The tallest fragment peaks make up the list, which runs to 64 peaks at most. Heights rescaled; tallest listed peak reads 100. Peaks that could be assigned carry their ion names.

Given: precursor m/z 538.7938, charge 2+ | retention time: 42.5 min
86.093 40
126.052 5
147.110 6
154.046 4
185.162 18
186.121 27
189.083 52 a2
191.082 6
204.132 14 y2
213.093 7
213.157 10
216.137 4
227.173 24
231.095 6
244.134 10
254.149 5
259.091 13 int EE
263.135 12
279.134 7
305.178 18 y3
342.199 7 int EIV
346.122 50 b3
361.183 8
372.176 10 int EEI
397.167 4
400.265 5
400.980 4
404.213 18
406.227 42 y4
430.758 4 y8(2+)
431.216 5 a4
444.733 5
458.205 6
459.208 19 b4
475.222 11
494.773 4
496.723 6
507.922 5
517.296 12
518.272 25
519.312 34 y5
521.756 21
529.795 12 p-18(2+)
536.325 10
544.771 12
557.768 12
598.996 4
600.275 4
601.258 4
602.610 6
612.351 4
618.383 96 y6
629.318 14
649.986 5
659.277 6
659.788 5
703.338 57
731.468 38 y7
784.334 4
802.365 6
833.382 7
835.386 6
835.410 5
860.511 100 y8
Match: SEEIVITTGK, confident, 99%
PTMs: none | Chemical formula: C46H81N11O18 | Theoretical neutral mass: 1075.5761 Da | Backbone bonds with an ion: 7 of 9 | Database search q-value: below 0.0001 | Protein: Small ribosomal subunit protein uS9 (rps9, A0A1N5VQZ2) | Organism: Cuniculiplasma divulgatum

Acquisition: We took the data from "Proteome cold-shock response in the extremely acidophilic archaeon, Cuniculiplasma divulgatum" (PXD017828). Organism(s): Cuniculiplasma divulgatum. Sample conditions: strain: S5 (JCM 30642T); material: cells; medium: modified DSMZ medium 88. The digest was prepared with trypsin.